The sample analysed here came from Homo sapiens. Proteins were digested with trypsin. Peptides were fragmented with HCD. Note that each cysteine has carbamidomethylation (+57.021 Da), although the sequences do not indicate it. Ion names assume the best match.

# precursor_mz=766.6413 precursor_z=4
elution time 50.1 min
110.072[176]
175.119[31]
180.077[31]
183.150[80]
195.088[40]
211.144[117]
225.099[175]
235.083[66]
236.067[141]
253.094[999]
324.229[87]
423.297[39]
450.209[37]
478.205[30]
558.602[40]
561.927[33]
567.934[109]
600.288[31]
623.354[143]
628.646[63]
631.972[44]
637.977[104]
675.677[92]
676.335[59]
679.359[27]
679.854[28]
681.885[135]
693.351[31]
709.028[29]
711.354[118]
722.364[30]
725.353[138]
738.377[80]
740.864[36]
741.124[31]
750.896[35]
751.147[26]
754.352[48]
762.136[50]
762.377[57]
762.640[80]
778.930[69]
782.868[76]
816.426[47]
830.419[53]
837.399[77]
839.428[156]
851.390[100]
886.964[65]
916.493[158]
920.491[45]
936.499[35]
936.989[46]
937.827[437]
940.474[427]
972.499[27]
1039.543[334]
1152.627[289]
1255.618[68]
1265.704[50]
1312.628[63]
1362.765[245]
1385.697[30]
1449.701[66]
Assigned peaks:
* 175.119 = y(1) +R
* 623.354 = y(5)
* 738.377 = y(6) +D
* 839.428 = y(7) +T
* 940.474 = y(8) +T
* 1039.543 = y(9) +V
* 1152.627 = y(10) +L
* 1265.704 = y(11) +L
* 1362.765 = y(12) +P
* 681.885 = y(12)++
* 778.930 = y(14)++ +GH
* 920.491 = y(17)++ +PAD
* 679.359 = y(24)++++
* 937.827 = y(25)+++ +P
* 253.094 = b(2) +DH
* 754.352 = b(13)++
* 782.868 = b(14)++ +G
* 851.390 = b(15)++ +H
* 567.934 = b(15)+++
* 600.288 = b(16)+++ +P
* 637.977 = b(17)+++ +L
* 675.677 = b(18)+++ +L
* 235.083 = b(2)-H2O
* 225.099 = a(2)
* 762.136 = parent-H2O++++
* 762.377 = parent-NH3++++
* 183.150 = int(PL-CO)
* 195.088 = int(GH)
* 211.144 = int(PL)
* 324.229 = int(PLL)
* 423.297 = int(PLLV)
* 478.205 = int(PADGH)
* 110.072 = immonium H
ID: DHPLM[Oxidation]DRPVFPADGHPLLVTTDTAYLR
Posterior probability: 99%
Modifications: oxidation on M5
Molecular formula: C137H211N37O41S
Error: +2.5 ppm
Bonds covered: 14 of 26
Protein match: Semaphorin-4F (SEMA4F, O95754)
Protein's organism: Homo sapiens
Measured neutral mass: 3062.536 Da
Residues the ladder does not order: D1-H2, L4-F10, P11-D13, T23-L26